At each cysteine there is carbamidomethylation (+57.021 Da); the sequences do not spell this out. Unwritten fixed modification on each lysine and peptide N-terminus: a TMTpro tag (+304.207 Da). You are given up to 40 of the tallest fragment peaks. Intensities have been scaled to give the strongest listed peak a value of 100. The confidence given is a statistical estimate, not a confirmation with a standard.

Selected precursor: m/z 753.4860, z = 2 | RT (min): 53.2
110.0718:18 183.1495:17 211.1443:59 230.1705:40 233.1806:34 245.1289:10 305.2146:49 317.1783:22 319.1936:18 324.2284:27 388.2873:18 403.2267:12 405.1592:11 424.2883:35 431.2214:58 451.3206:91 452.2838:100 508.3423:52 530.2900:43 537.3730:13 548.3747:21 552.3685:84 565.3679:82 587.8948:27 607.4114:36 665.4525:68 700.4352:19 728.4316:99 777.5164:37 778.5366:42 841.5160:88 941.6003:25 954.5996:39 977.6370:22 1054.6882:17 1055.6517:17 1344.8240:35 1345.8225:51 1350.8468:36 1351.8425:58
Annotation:
- cleaved tag, 305.2146
- a1, 424.2883
- y1, 451.3206
- b1, 452.2838
- a2, 537.3730
- y2, 552.3685
- b2, 565.3679
- y3, 665.4525
- a3, 700.4352
- b3, 728.4316
- y4, 778.5366
- b4, 841.5160
- y5, 941.6003
- b5, 954.5996
- y6, 1054.6882
- b6, 1055.6517
Peptide call: FLYIITK (prob. 90%); FLYLLTK (prob. 5%)
Mass alone cannot separate the I and L versions.
Modifications: only the fixed ones | Chemical formula: C62[13C]14H122N10[15N]4O16 | Calculated mass: 1504.9514 Da | Intensity explained: 53% | Bond coverage: 6 of 6 | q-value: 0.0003 | Order taken from the database: none

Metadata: The sample is from Homo sapiens. Conditions of this sample: material: cells; health: childhood B cell precursor acute lymphoblastic leukemia; extract: soluble protein after heat treatment; fraction: 57. Proteins were digested with trypsin. Recorded with HCD fragmentation (instrument: Q Exactive HF).